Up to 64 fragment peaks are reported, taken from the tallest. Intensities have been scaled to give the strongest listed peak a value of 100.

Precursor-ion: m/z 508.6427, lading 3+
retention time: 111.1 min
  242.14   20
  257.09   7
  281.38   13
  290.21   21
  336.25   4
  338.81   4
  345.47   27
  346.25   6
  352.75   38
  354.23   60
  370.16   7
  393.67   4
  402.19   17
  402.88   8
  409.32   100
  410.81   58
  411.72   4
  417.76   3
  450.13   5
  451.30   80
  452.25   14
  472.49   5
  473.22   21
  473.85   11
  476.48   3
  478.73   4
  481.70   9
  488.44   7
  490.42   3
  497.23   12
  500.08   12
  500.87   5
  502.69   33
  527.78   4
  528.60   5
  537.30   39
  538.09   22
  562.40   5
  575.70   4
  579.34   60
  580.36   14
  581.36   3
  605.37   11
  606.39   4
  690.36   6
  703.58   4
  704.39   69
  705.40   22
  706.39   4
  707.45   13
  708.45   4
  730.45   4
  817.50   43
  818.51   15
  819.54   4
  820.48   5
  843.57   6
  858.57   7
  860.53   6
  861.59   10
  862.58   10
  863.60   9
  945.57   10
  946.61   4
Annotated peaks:
ion	m/z
y1+	451.30
y2+	579.34
y2++	290.21
y3+	707.45
y3++	354.23
y4+	820.48
y4++	410.81
b2+	605.37
b3+	704.39
b3++	352.75
b4+	817.50
b4++	409.32
b5+	945.57
b5++	473.22
b6++	537.30
y3-NH3+	690.36
p-H2O+++	502.69
y1+ M+1	452.25
y2+ M+1	580.36
b2+ M+1	606.39
b3+ M+1	705.40
y3+ M+1	708.45
b4+ M+1	818.51
b5+ M+1	946.61
Top hit: [TMTpro]-NWVLQQK[TMTpro]
Match confidence: confident, 99%
Monoisotopic mass: 1522.9117 Da; Bonds covered: 5 of 6; Organism: Homo sapiens; Measured neutral mass: 1522.906 Da

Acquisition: The sample under study is from Homo sapiens. Conditions of this sample: strain: HEK293A; material: cells; extract: streptavidin pulldown of biotinylated proteins; multiplexed conditions: Galphaq(Q209L)-TurboID, Galphaq(wild type)-TurboID, TurboID-CaaX control. Protease: trypsin. Mass spectrometer Orbitrap Fusion, fragmentation CID. Fragment m/z values are accurate only to about 0.5.